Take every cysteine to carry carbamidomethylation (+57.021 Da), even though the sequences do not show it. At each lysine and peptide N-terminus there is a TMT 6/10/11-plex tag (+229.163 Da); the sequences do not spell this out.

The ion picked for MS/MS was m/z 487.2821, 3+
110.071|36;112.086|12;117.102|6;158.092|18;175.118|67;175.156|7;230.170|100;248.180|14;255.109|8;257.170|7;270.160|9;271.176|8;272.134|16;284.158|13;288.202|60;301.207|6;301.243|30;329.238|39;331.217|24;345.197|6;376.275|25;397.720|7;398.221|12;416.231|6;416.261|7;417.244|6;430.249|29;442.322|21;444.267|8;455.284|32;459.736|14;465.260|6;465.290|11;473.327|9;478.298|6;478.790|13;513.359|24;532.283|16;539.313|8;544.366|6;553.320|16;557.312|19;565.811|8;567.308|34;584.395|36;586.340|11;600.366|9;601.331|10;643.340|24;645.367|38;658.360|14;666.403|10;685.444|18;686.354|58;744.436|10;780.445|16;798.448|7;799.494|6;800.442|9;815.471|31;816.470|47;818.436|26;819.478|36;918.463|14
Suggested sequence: AEHINIHQLR
Probability correct: 0.99
Modifications: only the fixed ones | Formula: C61[13C]4H107N20[15N]O17 | Precursor mass error: -0.9 ppm | Explained intensity: 35% | Bond coverage: 9 of 9 | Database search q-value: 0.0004 | From protein: SH3 domain-containing protein (HCLS1, A0ABI7YSE6) | Residues: 49-58 | Precursor neutral mass: 1458.824 Da
Fragment annotation:
110.071|36 H immonium;112.086|12 R-NH3 immonium;117.102|6 ?;158.092|18 y1-NH3;175.118|67 y1;175.156|7 ?;230.170|100 cleaved tag;248.180|14 ?;255.109|8 ?;257.170|7 ?;270.160|9 ?;271.176|8 y2-NH3;272.134|16 ?;284.158|13 b3^2+;288.202|60 y2;301.207|6 b1;301.243|30 ?;329.238|39 ?;331.217|24 ?;345.197|6 ?;376.275|25 ?;397.720|7 b5^2+;398.221|12 ?;416.231|6 ?;416.261|7 y3;417.244|6 ?;430.249|29 b2;442.322|21 ?;444.267|8 ?;455.284|32 ?;459.736|14 ?;465.260|6 ?;465.290|11 ?;473.327|9 ?;478.298|6 ?;478.790|13 ?;513.359|24 ?;532.283|16 ?;539.313|8 a3;544.366|6 ?;553.320|16 y4;557.312|19 ?;565.811|8 ?;567.308|34 b3;584.395|36 ?;586.340|11 ?;600.366|9 ?;601.331|10 ?;643.340|24 ?;645.367|38 ?;658.360|14 ?;666.403|10 y5;685.444|18 ?;686.354|58 ?;744.436|10 ?;780.445|16 y6;798.448|7 ?;799.494|6 ?;800.442|9 ?;815.471|31 ?;816.470|47 ?;818.436|26 ?;819.478|36 ?;918.463|14 ?

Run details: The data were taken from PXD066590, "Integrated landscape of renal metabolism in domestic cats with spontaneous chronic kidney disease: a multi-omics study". In terms of species, the sample is from Felis catus. Proteins were digested with trypsin. Mass spectrometer used: Orbitrap Fusion Lumos.